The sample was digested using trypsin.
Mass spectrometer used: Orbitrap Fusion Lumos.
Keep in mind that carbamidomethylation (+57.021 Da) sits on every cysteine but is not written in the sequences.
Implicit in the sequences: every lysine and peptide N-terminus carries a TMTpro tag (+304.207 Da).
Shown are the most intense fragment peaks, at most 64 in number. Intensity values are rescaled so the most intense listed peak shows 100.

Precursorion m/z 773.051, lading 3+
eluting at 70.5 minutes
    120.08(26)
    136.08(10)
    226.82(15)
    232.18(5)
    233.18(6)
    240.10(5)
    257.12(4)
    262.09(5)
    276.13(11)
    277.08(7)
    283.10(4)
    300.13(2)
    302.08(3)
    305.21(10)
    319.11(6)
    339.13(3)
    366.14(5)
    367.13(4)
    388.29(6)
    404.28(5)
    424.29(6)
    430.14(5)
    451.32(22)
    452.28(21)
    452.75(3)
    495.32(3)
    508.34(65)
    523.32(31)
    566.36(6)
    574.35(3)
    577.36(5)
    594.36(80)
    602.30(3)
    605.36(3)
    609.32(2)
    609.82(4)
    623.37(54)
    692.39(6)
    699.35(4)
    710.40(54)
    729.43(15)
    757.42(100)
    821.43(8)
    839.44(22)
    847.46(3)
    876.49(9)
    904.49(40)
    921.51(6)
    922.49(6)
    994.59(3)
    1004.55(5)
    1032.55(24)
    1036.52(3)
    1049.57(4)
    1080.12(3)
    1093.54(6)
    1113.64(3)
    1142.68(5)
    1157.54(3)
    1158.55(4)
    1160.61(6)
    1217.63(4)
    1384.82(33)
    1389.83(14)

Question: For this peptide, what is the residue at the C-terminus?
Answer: K, that is, lysine.

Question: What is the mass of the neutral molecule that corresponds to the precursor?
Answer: Multiplying (m/z − 1.00728) by 3 gives a neutral mass of 2316.131 Da.

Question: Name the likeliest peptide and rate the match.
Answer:
#1 FAAYFQQGNM[Oxidation]ESN[Deamidated]GK: 99%

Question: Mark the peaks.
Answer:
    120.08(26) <imm(F)>
    136.08(10) <imm(Y)>
    226.82(15) <n/a>
    232.18(5) <n/a>
    233.18(6) <n/a>
    240.10(5) <n/a>
    257.12(4) <internal QQ>
    262.09(5) <internal NM[Oxidation]>
    276.13(11) <internal FQ>
    277.08(7) <internal M[Oxidation]E>
    283.10(4) <n/a>
    300.13(2) <internal QGN>
    302.08(3) <n/a>
    305.21(10) <intact tag>
    319.11(6) <internal GNM[Oxidation]>
    339.13(3) <n/a>
    366.14(5) <n/a>
    367.13(4) <n/a>
    388.29(6) <n/a>
    404.28(5) <n/a>
    424.29(6) <a1>
    430.14(5) <n/a>
    451.32(22) <y1>
    452.28(21) <b1>
    452.75(3) <n/a>
    495.32(3) <a2>
    508.34(65) <y2>
    523.32(31) <b2>
    566.36(6) <a3>
    574.35(3) <n/a>
    577.36(5) <n/a>
    594.36(80) <b3>
    602.30(3) <n/a>
    605.36(3) <y3-H2O>
    609.32(2) <n/a>
    609.82(4) <n/a>
    623.37(54) <y3>
    692.39(6) <y4-H2O>
    699.35(4) <n/a>
    710.40(54) <y4>
    729.43(15) <a4>
    757.42(100) <b4>
    821.43(8) <y5-H2O>
    839.44(22) <y5>
    847.46(3) <n/a>
    876.49(9) <a5>
    904.49(40) <b5>
    921.51(6) <n/a>
    922.49(6) <n/a>
    994.59(3) <n/a>
    1004.55(5) <a6>
    1032.55(24) <b6>
    1036.52(3) <y7-CH4SO>
    1049.57(4) <n/a>
    1080.12(3) <n/a>
    1093.54(6) <y8-CH4SO>
    1113.64(3) <n/a>
    1142.68(5) <n/a>
    1157.54(3) <y8>
    1158.55(4) <y8 isotope>
    1160.61(6) <b7>
    1217.63(4) <b8>
    1384.82(33) <n/a>
    1389.83(14) <n/a>

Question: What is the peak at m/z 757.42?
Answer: The peak at m/z 757.42 is the ion b4, which here means the first 4 residues (FAAY), charge 1+.

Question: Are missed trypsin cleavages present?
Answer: Zero.